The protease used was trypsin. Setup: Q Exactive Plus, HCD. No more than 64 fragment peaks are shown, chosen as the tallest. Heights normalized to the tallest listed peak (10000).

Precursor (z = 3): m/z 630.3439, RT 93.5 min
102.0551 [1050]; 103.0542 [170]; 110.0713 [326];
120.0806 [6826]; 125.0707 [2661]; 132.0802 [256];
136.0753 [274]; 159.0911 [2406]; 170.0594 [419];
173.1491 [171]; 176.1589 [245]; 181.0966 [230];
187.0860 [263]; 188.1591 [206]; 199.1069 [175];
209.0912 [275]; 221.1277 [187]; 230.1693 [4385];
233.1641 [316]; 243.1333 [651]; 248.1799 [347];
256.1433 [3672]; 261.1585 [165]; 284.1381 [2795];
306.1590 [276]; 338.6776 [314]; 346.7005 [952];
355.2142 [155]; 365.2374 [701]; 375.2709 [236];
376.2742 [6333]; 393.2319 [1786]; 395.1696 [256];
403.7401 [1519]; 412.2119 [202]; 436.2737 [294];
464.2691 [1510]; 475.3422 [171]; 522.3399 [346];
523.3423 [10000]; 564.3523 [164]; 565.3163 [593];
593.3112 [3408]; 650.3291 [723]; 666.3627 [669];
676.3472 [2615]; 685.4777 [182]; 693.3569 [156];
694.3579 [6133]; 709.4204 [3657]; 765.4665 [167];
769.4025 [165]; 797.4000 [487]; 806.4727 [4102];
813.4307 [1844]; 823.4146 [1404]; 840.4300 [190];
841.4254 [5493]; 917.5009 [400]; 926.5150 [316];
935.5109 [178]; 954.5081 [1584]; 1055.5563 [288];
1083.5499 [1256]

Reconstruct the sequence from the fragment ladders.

The precursor at m/z 630.3439, charge 3+, has a neutral mass of 1888.010 Da.

y series, read from the C-terminus, starting from water plus a proton (19.018):
y1 376.2742: +357.2564 = K(+229.16)
y2 523.3423: +147.0681 = F
y3 709.4204: +186.0781 = W
y4 806.4727: +97.0523 = P
y5 935.5109: +129.0382 = E
Mass difference, last y ion to MH+: 953.51 = a gap that this step does not resolve

With a proton (1.007) as the starting point, the b ladder from the N-terminus reads:
b1 393.2319: +392.2246 = Y with the terminal +229.16
b2 464.2691: +71.0372 = A
b3 593.3112: +129.0421 = E
b4 694.3579: +101.0467 = T
b5 841.4254: +147.0675 = F
b6 954.5081: +113.0827 = L/I
b7 1083.5499: +129.0418 = E

Peptide: (tmt)-YAETFLEPWFK(tmt) | calculated mass: 1888.018 Da. Note that the steps do not separate L from I.

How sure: near certain
Ion assignments:
376.27: y1
523.34: y2
709.42: y3
355.21: y3++
806.47: y4
403.74: y4++
935.51: y5
393.23: b1
464.27: b2
593.31: b3
694.36: b4
841.43: b5
954.51: b6
1083.55: b7
346.70: y3-NH3++
917.50: y5-H2O
676.35: b4-H2O
823.41: b5-H2O
365.24: a1
436.27: a2
565.32: a3
666.36: a4
813.43: a5
926.52: a6
1055.56: a7
233.16: int. FL-CO
243.13: int. LE
256.14: int. PW-CO
261.16: int. FL
284.14: int. PW
102.06: E immonium
120.08: F immonium
136.08: Y immonium
159.09: W immonium
230.17: intact tag